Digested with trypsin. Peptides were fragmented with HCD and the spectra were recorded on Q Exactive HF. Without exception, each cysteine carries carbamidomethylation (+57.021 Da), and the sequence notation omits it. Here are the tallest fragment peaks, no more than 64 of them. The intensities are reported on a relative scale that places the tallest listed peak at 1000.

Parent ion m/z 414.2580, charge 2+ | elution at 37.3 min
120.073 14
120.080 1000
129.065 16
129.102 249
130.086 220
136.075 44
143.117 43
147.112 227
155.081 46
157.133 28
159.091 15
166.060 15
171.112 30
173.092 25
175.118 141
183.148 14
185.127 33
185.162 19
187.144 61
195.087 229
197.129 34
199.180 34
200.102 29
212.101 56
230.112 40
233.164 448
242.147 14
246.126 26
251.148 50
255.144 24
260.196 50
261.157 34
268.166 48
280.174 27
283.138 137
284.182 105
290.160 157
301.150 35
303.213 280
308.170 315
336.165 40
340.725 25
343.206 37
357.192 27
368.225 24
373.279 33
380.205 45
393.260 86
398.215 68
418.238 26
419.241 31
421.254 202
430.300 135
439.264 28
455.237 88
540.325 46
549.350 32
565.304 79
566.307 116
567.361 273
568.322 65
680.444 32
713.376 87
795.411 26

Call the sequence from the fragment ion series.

The neutral mass calculated from the precursor m/z 414.2580 and charge 2+ is 826.501 Da.

Reading the y ions from the C-terminus, with water plus a proton (19.018) as the start:
y1 147.112: +128.094 = K
y2 260.196: +113.084 = L/I
y3 373.279: +113.083 = L/I
y4 430.300: +57.021 = G
y5 567.361: +137.061 = H
y6 680.444: +113.083 = L/I
Subtracting the last y ion from MH+: 147.06 = F

Here is the b series, read from the N-terminus and starting from a proton (1.007):
b2 261.157: +260.150 = a gap that fits F + L/I (order open)
b3 398.215: +137.058 = H
b4 455.237: +57.022 = G
b5 568.322: +113.085 = L/I
Between the last b ion and the whole peptide (MH+ - H2O): 241.18 = a gap that fits K + L/I (order open)

The matched peptide is FIHGLIK, calculated mass 826.507 Da. These steps cannot tell L from I.

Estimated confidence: 0.99
Interpreted peaks:
ion	m/z
imm. F	120.080
y1-H2O	129.102
y1-NH3	130.086
int GL-CO	143.117
y1	147.112
int GL	171.112
int HG	195.087
a2	233.164
int IH	251.148
y2	260.196
b2	261.157
y5++	284.182
int IHG	308.170
y6++	340.725
y3	373.279
b3-H2O	380.205
b3	398.215
int IHGL	421.254
y4	430.300
b4	455.237
a5	540.325
y5	567.361
b5	568.322
y6	680.444